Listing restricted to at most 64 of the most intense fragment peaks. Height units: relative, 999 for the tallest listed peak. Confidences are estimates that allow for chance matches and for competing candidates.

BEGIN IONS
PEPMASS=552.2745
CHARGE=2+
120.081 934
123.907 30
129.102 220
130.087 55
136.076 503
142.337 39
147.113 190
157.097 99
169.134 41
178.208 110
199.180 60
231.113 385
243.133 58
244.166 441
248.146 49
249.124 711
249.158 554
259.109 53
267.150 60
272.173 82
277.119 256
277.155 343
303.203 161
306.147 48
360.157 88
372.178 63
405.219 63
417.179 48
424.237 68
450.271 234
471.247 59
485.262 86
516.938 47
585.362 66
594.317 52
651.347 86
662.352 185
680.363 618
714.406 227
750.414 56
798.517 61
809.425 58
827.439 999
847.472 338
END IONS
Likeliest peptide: EFFETFGVK (confidence 99%)
Mods: none
Chemical formula: C54H74N10O15
Mass error: +0.8 ppm
Explained intensity: 54%
Cleavages seen: 5 of 8
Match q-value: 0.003
Observed mass: 1102.534 Da
Annotated peaks: 120.081 is Imm-F; 129.102 is y1-18; 130.087 is y1-17; 147.113 is y1; 157.097 is int(GV); 249.124 is a2; 259.109 is b2-18; 277.119 is b2; 303.203 is y3; 306.147 is int(TFG); 450.271 is y4; 662.352 is y6-18; 680.363 is y6; 809.425 is y7-18; 827.439 is y7

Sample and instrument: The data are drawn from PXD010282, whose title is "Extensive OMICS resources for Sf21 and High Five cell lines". Species in the dataset: Spodoptera frugiperda and Trichoplusia ni. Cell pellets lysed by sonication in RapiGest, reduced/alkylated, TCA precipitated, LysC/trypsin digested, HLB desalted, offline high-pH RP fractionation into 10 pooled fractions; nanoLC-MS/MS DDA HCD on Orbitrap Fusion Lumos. Sample conditions: strain: High Five; material: cells; extract: tryptic peptides, high pH reversed-phase prefractionated; method: MaxQuant Andromeda peak list, HCD FTMS. Cleaved with trypsin. These are deconvoluted peaks, so an ion of higher charge, the precursor included, can appear at its 1+ m/z.